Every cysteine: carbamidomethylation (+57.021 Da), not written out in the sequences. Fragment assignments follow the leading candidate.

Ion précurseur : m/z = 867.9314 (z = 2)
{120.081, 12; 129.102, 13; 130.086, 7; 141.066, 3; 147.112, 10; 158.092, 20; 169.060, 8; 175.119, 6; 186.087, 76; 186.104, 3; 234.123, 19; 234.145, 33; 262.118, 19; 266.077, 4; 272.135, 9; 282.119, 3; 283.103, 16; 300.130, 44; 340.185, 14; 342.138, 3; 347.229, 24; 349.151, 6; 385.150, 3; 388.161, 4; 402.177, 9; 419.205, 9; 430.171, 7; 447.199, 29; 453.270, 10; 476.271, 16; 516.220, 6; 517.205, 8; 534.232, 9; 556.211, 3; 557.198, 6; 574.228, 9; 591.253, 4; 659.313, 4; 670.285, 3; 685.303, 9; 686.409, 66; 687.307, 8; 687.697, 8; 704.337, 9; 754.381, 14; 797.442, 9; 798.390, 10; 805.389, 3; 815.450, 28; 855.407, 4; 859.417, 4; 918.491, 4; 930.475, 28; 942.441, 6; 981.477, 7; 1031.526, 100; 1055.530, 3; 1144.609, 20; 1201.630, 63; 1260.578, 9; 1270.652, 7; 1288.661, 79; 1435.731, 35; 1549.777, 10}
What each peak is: 147.11 = y1, 234.15 = y2, 347.23 = y3, 476.27 = y4, 686.41 = y6, 815.45 = y7, 930.48 = y8, 1031.53 = y9, 1144.61 = y10, 1201.63 = y11, 1288.66 = y12, 1435.73 = y13, 1549.78 = y14, 186.09 = b2, 300.13 = b3, 447.20 = b4, 534.23 = b5, 591.25 = b6, 704.34 = b7, 805.39 = b8, 129.10 = y1-H2O, 130.09 = y1-NH3, 797.44 = y7-H2O, 1270.65 = y12-H2O, 169.06 = b2-NH3, 282.12 = b3-H2O, 283.10 = b3-NH3, 430.17 = b4-NH3, 516.22 = b5-H2O, 517.21 = b5-NH3, 574.23 = b6-NH3, 687.31 = b7-NH3, 158.09 = a2, 272.14 = a3, 419.21 = a4, 859.42 = precursor-NH3++, 234.12 = int. NF-CO, 262.12 = int. NF, 340.19 = int. EPL, 349.15 = int. NFS, 453.27 = int. PLEI, 120.08 = imm F
Candidates:
1. NANFSGITDEPLEISK	near certain
Elemental formula: C75H119N19O28
Theoretical neutral mass: 1733.8472 Da
Precursor mass error: +0.6 ppm
Share of listed intensity explained: 88%
Protein match: Serpin domain-containing protein (NEZAVI_LOCUS7016, A0A9P0H7T5)
Position in protein: 327-342
Protein's organism: Nezara viridula
Precursor neutral mass: 1733.848 Da
Order not fixed by the main ion series: N1-A2, P11-L12

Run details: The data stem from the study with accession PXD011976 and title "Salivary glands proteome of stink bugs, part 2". Source organism: Nezara viridula. Experimental condition: material: salivary glands; sex and stage: mature female; extract: soluble protein extract, trypsin digest. Proteolysis was carried out with trypsin. Measurements were performed with Q Exactive Plus as the instrument.